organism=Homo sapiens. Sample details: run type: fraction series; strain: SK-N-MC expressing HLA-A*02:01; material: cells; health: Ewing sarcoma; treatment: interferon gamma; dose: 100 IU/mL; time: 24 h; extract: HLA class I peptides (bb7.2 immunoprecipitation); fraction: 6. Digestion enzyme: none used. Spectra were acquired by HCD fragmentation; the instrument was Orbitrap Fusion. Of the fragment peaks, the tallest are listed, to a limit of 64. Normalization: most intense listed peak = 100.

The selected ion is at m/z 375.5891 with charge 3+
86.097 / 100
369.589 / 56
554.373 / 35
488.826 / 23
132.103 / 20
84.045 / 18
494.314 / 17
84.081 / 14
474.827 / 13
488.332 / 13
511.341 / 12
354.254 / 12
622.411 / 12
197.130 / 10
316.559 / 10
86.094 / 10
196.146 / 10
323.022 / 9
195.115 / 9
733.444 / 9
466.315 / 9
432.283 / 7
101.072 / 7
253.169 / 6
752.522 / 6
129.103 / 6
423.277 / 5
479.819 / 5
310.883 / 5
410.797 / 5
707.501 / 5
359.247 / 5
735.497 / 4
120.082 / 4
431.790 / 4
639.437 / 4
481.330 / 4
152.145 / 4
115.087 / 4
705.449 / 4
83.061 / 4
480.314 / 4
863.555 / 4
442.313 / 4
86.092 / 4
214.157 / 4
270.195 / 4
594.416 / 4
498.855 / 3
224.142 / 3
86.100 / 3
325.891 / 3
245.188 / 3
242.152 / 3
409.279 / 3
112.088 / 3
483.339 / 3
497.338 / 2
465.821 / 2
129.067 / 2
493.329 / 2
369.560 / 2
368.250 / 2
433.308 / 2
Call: QLLRKIQLL
ID confidence: 99%
Lower-ranked matches: -
Modified residues: none | Molecular formula: C52H97N15O12 | Calculated mass: 1123.7441 Da | Cleavages seen: 7 of 8 | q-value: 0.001 | Protein match: 26S proteasome non-ATPase regulatory subunit 13 (PSMD13, Q9UNM6)
Ion assignments:
132.103	y1
245.188	y2
442.313	y7^2+
498.855	y8^2+
242.152	b2
511.341	b4
639.437	b5
752.522	b6
497.338	b8^2+
224.142	b2-18
493.329	b4-18
494.314	b4-17
622.411	b5-17
735.497	b6-17
368.250	b6-17^2+
863.555	b7-17
431.790	b7-18^2+
432.283	b7-17^2+
488.332	b8-18^2+
488.826	b8-17^2+
101.072	a1
214.157	a2
369.589	precursor-18^3+
270.195	int(LR)
84.045	imm Q-17
84.081	imm K-17
86.097	imm L/I
112.088	imm R-17